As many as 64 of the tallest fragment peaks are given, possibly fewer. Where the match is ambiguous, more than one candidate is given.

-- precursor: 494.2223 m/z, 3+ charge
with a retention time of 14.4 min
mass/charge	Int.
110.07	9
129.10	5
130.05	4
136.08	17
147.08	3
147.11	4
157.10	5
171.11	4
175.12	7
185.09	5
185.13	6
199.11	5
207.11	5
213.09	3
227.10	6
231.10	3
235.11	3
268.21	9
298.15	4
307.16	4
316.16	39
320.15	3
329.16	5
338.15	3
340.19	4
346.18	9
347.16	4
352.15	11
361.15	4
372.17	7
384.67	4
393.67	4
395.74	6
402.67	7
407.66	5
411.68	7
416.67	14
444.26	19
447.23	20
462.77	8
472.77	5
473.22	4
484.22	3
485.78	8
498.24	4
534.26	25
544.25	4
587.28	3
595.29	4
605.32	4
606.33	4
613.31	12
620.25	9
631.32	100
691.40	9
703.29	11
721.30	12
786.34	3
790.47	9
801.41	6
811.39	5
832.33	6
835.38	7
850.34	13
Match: YAHTM[+15.9949]TEPSTGNR
Confidence: 99%
Next best: -
Modifications: oxidation on M5
Chemical formula: C60H93N19O23S
Calculated monoisotopic mass: 1479.6412 Da
Error: +2.6 ppm
Matched intensity: 67%
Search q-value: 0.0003
Protein match: Actin-histidine N-methyltransferase (Setd3, Q9W3U1)
Peak annotations:
| m/z | ion |
|---|---|
| 110.07 | imm(H) |
| 136.08 | imm(Y) |
| 157.10 | internal-PS-CO |
| 175.12 | y1 |
| 185.09 | internal-PS |
| 199.11 | internal-EP-CO |
| 207.11 | a2 |
| 213.09 | internal-TE-H2O |
| 227.10 | internal-EP |
| 231.10 | internal-TE |
| 235.11 | b2 |
| 307.16 | y6-H2O++ |
| 316.16 | y6++ |
| 329.16 | y3-NH3 |
| 346.18 | y3 |
| 352.15 | b6-H2O++ |
| 361.15 | b6++ |
| 372.17 | b3 |
| 416.67 | b7-H2O++ |
| 447.23 | y4 |
| 473.22 | b4 |
| 534.26 | y5 |
| 613.31 | y6-H2O |
| 620.25 | b5 |
| 631.32 | y6 |
| 703.29 | b6-H2O |
| 721.30 | b6 |
| 786.34 | b7-CH4SO |
| 832.33 | b7-H2O |
| 850.34 | b7 |

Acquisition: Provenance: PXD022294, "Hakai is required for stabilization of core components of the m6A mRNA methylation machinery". In terms of species, the sample is from Drosophila melanogaster. The sample: strain: S2R+; material: cells; silac mix: Hakai knockdown (heavy) vs lacZ control knockdown (light), forward. The protein sample was treated with trypsin for digestion. The fragmentation method was HCD, and the measurements were made on Q Exactive Plus.